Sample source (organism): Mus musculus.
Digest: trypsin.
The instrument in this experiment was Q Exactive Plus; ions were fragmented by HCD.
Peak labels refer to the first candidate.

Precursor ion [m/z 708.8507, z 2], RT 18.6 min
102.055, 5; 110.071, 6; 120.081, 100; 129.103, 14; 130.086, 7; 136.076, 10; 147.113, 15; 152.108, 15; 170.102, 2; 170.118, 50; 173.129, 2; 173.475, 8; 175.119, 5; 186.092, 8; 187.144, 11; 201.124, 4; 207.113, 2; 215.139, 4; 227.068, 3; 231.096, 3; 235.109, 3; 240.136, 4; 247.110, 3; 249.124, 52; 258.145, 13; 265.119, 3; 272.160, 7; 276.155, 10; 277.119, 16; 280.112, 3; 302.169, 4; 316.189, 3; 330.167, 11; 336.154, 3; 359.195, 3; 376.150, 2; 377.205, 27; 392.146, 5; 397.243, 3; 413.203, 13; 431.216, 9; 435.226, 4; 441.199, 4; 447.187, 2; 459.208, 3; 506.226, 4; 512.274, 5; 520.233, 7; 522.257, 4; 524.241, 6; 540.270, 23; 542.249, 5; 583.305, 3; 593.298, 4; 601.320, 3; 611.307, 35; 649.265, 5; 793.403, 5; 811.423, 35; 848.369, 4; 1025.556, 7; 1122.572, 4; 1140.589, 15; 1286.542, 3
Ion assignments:
120.081 imm F
249.124 a2
811.423 y7
611.307 y5
377.205 y3
540.270 y4
277.119 b2
1140.589 y9
147.113 y1
129.103 y1-H2O
413.203 internal-DK[hydroxyisobutyryl]T-H2O
258.145 y2-H2O
330.167 internal-DK[hydroxyisobutyryl]
136.076 imm Y
276.155 y2
431.216 internal-DK[hydroxyisobutyryl]T
272.160 internal-TVA
1025.556 y8
130.086 y1-NH3
102.055 imm E
392.146 b3
793.403 y7-H2O
1122.572 y9-H2O
441.199 internal-EDK[hydroxyisobutyryl]-H2O
201.124 internal-TV
593.298 y5-H2O
435.226 internal-TVAY
522.257 y4-H2O
231.096 internal-TE
316.189 internal-K[hydroxyisobutyryl]T
247.110 internal-YT-H2O
459.208 internal-EDK[hydroxyisobutyryl]
265.119 internal-YT
359.195 y3-H2O
235.109 internal-AY
336.154 internal-AYT
173.129 internal-TV-CO
207.113 internal-AY-CO
Putative peptide: FEDK[hydroxyisobutyryl]TVAYTEK
How sure: 90%
Modifications: hydroxyisobutyrylation on K4
Formula: C64H97N13O23
Explained intensity: 74%
Backbone bonds with an ion: 8 of 10
Source protein: Protein disulfide-isomerase A3 (Pdia3, P27773)
Position in protein: 215-225
Organism: Mus musculus
Observed mass: 1415.687 Da